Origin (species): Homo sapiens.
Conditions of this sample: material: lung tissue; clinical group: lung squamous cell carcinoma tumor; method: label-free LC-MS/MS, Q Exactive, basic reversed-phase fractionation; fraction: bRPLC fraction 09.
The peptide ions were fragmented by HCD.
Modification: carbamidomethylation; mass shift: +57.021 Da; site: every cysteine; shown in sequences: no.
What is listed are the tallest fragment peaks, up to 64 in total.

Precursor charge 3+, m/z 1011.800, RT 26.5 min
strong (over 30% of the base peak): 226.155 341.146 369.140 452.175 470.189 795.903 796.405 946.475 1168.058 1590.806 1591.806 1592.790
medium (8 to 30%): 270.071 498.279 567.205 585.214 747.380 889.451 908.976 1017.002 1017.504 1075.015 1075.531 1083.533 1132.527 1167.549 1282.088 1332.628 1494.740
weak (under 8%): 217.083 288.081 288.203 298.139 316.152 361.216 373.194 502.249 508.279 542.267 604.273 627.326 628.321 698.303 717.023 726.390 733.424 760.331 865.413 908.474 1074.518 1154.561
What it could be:
* [Acetyl]-NDVTDIADDGCPKPPEIAHGYVEHSVR, fairly high
PTMs: acetylation on the N-terminus
Elemental formula: C129H197N37O46S
Calculated mass: 3032.3934 Da
Explained intensity: 54%
Protein match: Haptoglobin (HP, P00738)
Precursor neutral mass: 3032.378 Da
Ions assigned: y14++ isotope at 796.405, y14+ isotope at 1591.806, y14++ at 795.903, y14+ at 1590.806, y8+ at 946.475, y21++ isotope at 1168.058, y9+ at 1083.533, y4+ at 498.279, y18++ isotope at 1017.504, y7+ at 889.451, y21++ at 1167.549, y13++ at 747.380, y16++ isotope at 908.976, y18++ at 1017.002, y19++ isotope at 1075.015, y5+ at 627.326, y10+ at 1154.561, y16++ at 908.474, y9++ at 542.267, y19++ at 1074.518, y6+ at 726.390, internal DVT-H2O at 298.139, y3+ at 361.216, internal PPEIA at 508.279, internal DVT at 316.152, internal DDG at 288.081